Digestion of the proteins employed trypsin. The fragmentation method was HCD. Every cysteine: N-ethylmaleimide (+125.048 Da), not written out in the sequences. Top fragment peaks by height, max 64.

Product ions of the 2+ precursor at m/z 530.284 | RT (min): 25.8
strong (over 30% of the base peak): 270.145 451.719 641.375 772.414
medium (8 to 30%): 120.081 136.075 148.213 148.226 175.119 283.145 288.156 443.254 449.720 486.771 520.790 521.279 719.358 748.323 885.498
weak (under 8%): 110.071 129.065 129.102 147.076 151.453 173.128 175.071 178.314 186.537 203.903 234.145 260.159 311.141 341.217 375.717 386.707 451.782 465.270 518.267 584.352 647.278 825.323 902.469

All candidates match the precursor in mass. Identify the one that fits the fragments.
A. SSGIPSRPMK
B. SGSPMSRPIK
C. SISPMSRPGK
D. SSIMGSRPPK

D, SSIMGSRPPK.

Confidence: 0.99
Explained peaks: 341.217 [y3+] | 584.352 [y5+] | 641.375 [y6+] | 772.414 [y7+] | 386.707 [y7++] | 885.498 [y8+] | 443.254 [y8++] | 486.771 [y9++] | 175.071 [b2+] | 288.156 [b3+] | 719.358 [b7+] | 129.102 [y1-H2O+] | 270.145 [b3-H2O+] | 147.076 [a2+] | 260.159 [a3+] | 521.279 [parent-H2O++]